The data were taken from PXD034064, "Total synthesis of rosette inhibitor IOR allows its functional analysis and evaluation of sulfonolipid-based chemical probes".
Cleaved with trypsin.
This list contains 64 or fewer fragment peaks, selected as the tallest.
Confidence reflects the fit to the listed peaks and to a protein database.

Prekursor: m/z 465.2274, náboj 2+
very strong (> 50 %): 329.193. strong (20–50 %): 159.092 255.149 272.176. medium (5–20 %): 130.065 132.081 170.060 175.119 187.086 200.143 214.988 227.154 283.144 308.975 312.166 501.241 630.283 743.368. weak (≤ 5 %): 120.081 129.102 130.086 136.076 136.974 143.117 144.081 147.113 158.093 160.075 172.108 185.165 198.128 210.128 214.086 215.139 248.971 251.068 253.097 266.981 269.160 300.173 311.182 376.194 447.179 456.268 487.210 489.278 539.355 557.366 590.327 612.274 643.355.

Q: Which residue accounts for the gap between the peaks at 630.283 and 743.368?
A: Delta = 113.085; match: leucine or isoleucine (L/I) (residue mass 113.084).

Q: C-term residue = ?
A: R, that is, arginine.

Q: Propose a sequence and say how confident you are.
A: {"WLEGDPGR": "almost certain, 99%"}

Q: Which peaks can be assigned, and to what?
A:
329.19	y3
159.09	imm W
272.18	a2
630.28	y6
175.12	y1
743.37	y7
312.17	y3-NH3
501.24	y5
612.27	y6-H2O
300.17	b2
158.09	y1-NH3
311.18	y3-H2O

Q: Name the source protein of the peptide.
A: Glucosidase (GCM10007049_19030, A0A918PXR5, Echinicola pacifica), residues 378 to 385; the same sequence is also encoded elsewhere (other genes: 1).

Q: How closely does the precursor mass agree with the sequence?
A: Theoretical m/z = 465.2274, thus error = 0.0 ppm.

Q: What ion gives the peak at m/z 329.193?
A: The peak at m/z 329.193 is the ion y3, which here means the last 3 residues (PGR), charge 1+.